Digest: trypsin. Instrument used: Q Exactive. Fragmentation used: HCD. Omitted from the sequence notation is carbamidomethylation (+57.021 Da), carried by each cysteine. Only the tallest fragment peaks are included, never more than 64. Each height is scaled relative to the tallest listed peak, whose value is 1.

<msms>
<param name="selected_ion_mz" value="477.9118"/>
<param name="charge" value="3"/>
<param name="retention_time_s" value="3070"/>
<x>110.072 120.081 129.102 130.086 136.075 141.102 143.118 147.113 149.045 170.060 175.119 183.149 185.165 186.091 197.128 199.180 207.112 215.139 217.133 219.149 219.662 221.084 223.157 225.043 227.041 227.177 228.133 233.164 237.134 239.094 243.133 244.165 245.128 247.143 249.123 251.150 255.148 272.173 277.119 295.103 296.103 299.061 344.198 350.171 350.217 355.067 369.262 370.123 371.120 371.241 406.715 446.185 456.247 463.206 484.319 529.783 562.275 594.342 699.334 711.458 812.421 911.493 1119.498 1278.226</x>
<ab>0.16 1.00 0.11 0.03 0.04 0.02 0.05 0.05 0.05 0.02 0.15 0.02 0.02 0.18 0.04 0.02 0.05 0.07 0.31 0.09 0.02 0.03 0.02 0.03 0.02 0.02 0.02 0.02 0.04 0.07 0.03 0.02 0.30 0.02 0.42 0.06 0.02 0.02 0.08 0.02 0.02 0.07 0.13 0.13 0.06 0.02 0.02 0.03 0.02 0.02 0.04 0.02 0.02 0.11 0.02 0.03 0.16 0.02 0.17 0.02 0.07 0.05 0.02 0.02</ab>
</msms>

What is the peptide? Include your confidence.
FEPFVLHVQCR, 99%

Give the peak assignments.
imm H 110.072 | imm F 120.081 | y(1) 175.119 | internal PF-CO 217.133 | internal FV-CO 219.149 | internal LH-CO 223.157 | internal VQ 228.133 | internal HV 237.134 | internal PF 245.128 | internal FV 247.143 | a(2) 249.123 | internal LH 251.150 | b(2) 277.119 | internal PFV 344.198 | y(5)++ 350.171 | internal VLH 350.217 | y(6)++ 406.715 | y(3)-NH3 446.185 | y(7)++ 456.247 | y(3) 463.206 | y(8)++ 529.783 | y(4) 562.275 | internal PFVLH 594.342 | y(5) 699.334 | y(6) 812.421 | y(7) 911.493

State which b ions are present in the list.
b2.

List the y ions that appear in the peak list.
y1, y3, y4, y5, y6, y7 and y8.